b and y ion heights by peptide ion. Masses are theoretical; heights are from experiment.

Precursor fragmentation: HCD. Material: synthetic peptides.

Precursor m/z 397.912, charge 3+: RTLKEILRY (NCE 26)
182.081(65) (y1)
250.171(65) (b4 2+)
258.156(97) (b2)
282.679(97) (y4 2+)
314.692(548) (b5 2+)
338.182(258) (y2)
371.240(1000) (b3)
411.248(97) (y6 2+)
451.266(839) (y3)
499.335(613) (b4)
564.350(968) (y4)
628.378(194) (b5)
693.393(871) (y5)
821.488(32) (y6)

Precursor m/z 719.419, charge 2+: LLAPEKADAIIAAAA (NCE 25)
161.092(90) (y2)
227.175(140) (b2)
232.129(70) (y3)
298.213(150) (b3)
303.166(60) (y4)
416.250(30) (y5)
455.256(50) (b9 2+)
511.798(190) (b10 2+)
524.308(10) (b5)
568.340(590) (b11 2+)
570.817(30) (y12 2+)
603.858(1000) (b12 2+)
639.377(370) (b13 2+)
652.403(20) (b6)
674.895(50) (b14 2+)
723.440(10) (b7)
838.467(60) (b8)
909.504(150) (b9)
1022.588(260) (b10)
1135.672(90) (b11)
1140.626(30) (y12)
1206.709(70) (b12)
1211.663(10) (y13)
1277.746(20) (b13)

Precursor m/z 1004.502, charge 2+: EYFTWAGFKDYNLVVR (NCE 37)
175.119(380) (y1)
274.187(120) (y2)
293.113(800) (b2)
373.256(90) (y3)
440.182(150) (b3)
486.340(90) (y4)
503.788(60) (y8 2+)
541.229(70) (b4)
577.322(10) (y9 2+)
600.383(110) (y5)
605.833(60) (y10 2+)
641.351(100) (y11 2+)
734.391(60) (y12 2+)
763.446(1000) (y6)
784.915(40) (y13 2+)
878.473(470) (y7)
1006.568(370) (y8)
1153.636(180) (y9)
1210.658(870) (y10)
1281.695(850) (y11)
1467.774(310) (y12)
1568.822(150) (y13)
1715.890(20) (y14)

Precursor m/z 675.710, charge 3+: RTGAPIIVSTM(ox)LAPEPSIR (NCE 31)
175.119(50) (y1)
349.695(80) (y6 2+)
355.221(90) (b7 2+)
385.214(20) (y7 2+)
386.215(40) (b4)
404.756(180) (b8 2+)
448.272(20) (b9 2+)
472.288(310) (y4)
572.313(30) (b11 2+)
596.352(220) (b6)
601.330(20) (y5)
698.383(1000) (y6)
709.436(370) (b7)
769.420(320) (y7)
808.504(250) (b8)
882.504(180) (y8)
895.536(120) (b9)
996.584(30) (b10)
1029.540(30) (y9)
1130.587(20) (y10)
1143.619(70) (b11)
1217.620(30) (y11)
1327.740(40) (b13)

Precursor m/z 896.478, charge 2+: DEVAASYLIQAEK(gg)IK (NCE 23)
147.113(270) (y1)
245.077(400) (b2)
260.197(190) (y2)
344.145(570) (b3)
415.182(570) (b4)
486.219(540) (b5)
502.335(300) (y3)
573.251(340) (b6)
631.377(340) (y4)
653.872(60) (y10 2+)
689.390(140) (y11 2+)
702.414(590) (y5)
724.909(470) (y12 2+)
736.315(210) (b7)
766.883(40) (b13 2+)
774.443(310) (y13 2+)
823.425(20) (b14 2+)
830.473(980) (y6)
838.965(50) (y14 2+)
849.399(570) (b8)
943.557(1000) (y7)
962.483(360) (b9)
1056.641(720) (y8)
1090.542(90) (b10)
1161.579(130) (b11)
1219.704(460) (y9)
1290.621(60) (b12)
1306.737(720) (y10)
1377.774(360) (y11)
1448.811(230) (y12)
1532.759(60) (b13)
1547.879(10) (y13)
1645.843(100) (b14)

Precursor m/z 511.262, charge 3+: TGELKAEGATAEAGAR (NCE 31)
159.076(250) (b2)
175.119(200) (y1)
246.156(40) (y2)
252.132(20) (y5 2+)
287.651(30) (y6 2+)
288.119(240) (b3)
303.178(460) (y3)
338.175(40) (y7 2+)
374.215(950) (y4)
393.703(20) (b8 2+)
401.203(80) (b4)
402.204(30) (y9 2+)
429.222(40) (b9 2+)
479.746(130) (b10 2+)
503.257(1000) (y5)
515.264(40) (b11 2+)
529.298(40) (b5)
574.294(660) (y6)
579.786(30) (b12 2+)
600.335(70) (b6)
615.304(20) (b13 2+)
622.833(80) (y13 2+)
643.815(30) (b14 2+)
675.342(250) (y7)
687.355(30) (y14 2+)
715.865(250) (y15 2+)
729.378(90) (b7)
746.379(40) (y8)
786.399(170) (b8)
803.401(100) (y9)
857.436(300) (b9)
932.443(50) (y10)
958.484(70) (b10)
1003.480(80) (y11)
1029.521(30) (b11)

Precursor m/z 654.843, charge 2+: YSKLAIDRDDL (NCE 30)
251.103(60) (b2)
379.198(170) (b3)
474.269(240) (b8 2+)
492.282(330) (b4)
518.257(80) (y4)
529.796(440) (y9 2+)
531.783(50) (b9 2+)
563.319(110) (b5)
573.312(270) (y10 2+)
589.296(210) (b10 2+)
633.284(270) (y5)
676.403(30) (b6)
746.368(380) (y6)
817.405(1000) (y7)
930.489(810) (y8)
1058.584(110) (y9)
1062.558(30) (b9)
1145.616(50) (y10)
1177.585(40) (b10)

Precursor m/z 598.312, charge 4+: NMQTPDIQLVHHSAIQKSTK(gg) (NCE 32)
246.091(280) (b2)
261.156(310) (y1)
374.149(280) (b3)
449.235(150) (y3)
475.197(200) (b4)
557.304(270) (y9 2+)
577.330(130) (y4)
625.834(290) (y10 2+)
639.350(1000) (y16 3+)
673.032(380) (y17 3+)
675.368(220) (y11 2+)
705.389(190) (y5)
731.910(450) (y12 2+)
795.939(470) (y13 2+)
818.473(140) (y6)
852.481(270) (y14 2+)
909.995(330) (y15 2+)
958.521(620) (y16 2+)
976.542(230) (y8)
1250.660(130) (y10)

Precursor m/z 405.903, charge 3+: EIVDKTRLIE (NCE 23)
243.134(30) (b2)
265.668(20) (y4 2+)
380.240(140) (y6 2+)
437.753(630) (y7 2+)
478.282(110) (b8 2+)
487.287(1000) (y8 2+)
530.330(120) (y4)
543.830(30) (y9 2+)
631.377(120) (y5)
759.472(10) (y6)

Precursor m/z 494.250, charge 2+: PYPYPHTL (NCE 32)
132.102(430) (y1)
233.150(90) (y2)
234.134(170) (y4 2+)
261.123(480) (b2)
364.192(130) (y6 2+)
370.208(240) (y3)
467.261(1000) (y4)
618.292(60) (b5)
630.325(160) (y5)
727.377(490) (y6)

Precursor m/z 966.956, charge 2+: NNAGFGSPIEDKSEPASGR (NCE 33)
175.119(50) (y1)
229.093(450) (b2)
232.140(60) (y2)
300.130(290) (b3)
319.172(80) (y3)
357.152(230) (b4)
390.210(30) (y4)
487.262(940) (y5)
504.220(70) (b5)
538.254(10) (y10 2+)
561.242(40) (b6)
616.305(160) (y6)
643.323(360) (y12 2+)
648.274(90) (b7)
686.839(110) (y13 2+)
703.337(350) (y7)
715.350(190) (y14 2+)
788.884(170) (y15 2+)
817.394(250) (y16 2+)
831.432(430) (y8)
852.913(280) (y17 2+)
858.410(30) (b9)
909.935(130) (y18 2+)
946.459(300) (y9)
1075.501(290) (y10)
1102.480(20) (b11)
1188.585(70) (y11)
1285.638(1000) (y12)
1317.607(10) (b13)
1372.670(150) (y13)
1429.692(420) (y14)
1446.650(90) (b14)
1576.760(60) (y15)
1633.782(120) (y16)
1704.819(10) (y17)

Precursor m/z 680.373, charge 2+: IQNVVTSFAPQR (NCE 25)
175.119(50) (y1)
242.150(610) (b2)
356.193(380) (b3)
400.230(360) (y3)
455.261(390) (b4)
471.267(220) (y4)
554.330(140) (b5)
618.336(200) (y5)
623.831(80) (y11 2+)
655.377(50) (b6)
705.368(270) (y6)
806.416(780) (y7)
889.478(20) (b8)
905.484(1000) (y8)
960.515(40) (b9)
1004.552(180) (y9)
1118.595(800) (y10)